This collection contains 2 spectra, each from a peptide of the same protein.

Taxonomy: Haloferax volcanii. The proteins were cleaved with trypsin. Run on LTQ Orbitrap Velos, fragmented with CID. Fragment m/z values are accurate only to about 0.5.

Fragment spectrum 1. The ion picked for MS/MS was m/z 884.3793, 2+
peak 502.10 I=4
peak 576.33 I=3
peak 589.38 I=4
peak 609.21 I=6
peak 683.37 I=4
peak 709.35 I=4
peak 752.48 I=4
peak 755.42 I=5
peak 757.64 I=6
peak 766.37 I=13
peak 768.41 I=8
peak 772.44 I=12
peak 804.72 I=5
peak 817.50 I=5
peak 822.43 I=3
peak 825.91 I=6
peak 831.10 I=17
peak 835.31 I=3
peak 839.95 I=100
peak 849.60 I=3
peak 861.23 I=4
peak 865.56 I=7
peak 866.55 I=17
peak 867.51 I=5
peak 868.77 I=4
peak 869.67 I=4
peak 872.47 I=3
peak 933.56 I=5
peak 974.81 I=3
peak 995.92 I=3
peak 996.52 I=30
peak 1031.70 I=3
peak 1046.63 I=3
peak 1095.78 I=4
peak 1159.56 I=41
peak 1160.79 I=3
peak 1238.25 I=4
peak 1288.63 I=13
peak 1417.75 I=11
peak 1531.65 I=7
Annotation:
609.21: y5
772.44: y6
768.41: b7
996.52: b9
1159.56: b10
1288.63: b11
1417.75: b12
709.35: b12^2
1531.65: b13
766.37: b13^2
839.95: b14^2
755.42: y6-17
865.56: b8-18
831.10: b14-18^2
Call: DAIEHAMDLYEENFA (confidence 0.99)

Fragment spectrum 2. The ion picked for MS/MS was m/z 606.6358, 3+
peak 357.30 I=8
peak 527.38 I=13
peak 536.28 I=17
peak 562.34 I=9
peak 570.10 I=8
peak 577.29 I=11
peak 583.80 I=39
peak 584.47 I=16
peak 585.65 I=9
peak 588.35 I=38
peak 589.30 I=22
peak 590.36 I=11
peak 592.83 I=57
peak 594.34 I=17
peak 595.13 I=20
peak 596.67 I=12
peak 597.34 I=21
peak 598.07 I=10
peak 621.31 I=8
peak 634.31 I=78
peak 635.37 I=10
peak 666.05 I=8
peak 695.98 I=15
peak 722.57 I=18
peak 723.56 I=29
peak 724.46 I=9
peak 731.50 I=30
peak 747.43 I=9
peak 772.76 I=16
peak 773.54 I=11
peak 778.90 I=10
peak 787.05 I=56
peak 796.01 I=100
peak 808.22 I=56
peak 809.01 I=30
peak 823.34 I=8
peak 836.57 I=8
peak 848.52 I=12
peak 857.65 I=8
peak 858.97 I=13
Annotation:
577.29: y4
634.31: y5
747.43: y6
848.52: y7
695.98: y12^2
731.50: y13^2
796.01: y14^2
357.30: b3
536.28: b10^2
592.83: b11^2
621.31: b12^2
778.90: b14^2
836.57: b15^2
823.34: b8-18
527.38: b10-18^2
583.80: b11-18^2
635.37: y5 isotope
Call: NLEAGKEVETLGWEDK (confidence 0.99)

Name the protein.
Inorganic pyrophosphatase (ipp, D4GT97).

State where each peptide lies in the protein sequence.
NLEAGKEVETLGWEDK (143-158), DAIEHAMDLYEENFA (163-177).

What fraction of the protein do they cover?
They cover 18% of the protein, 31 of its 177 residues.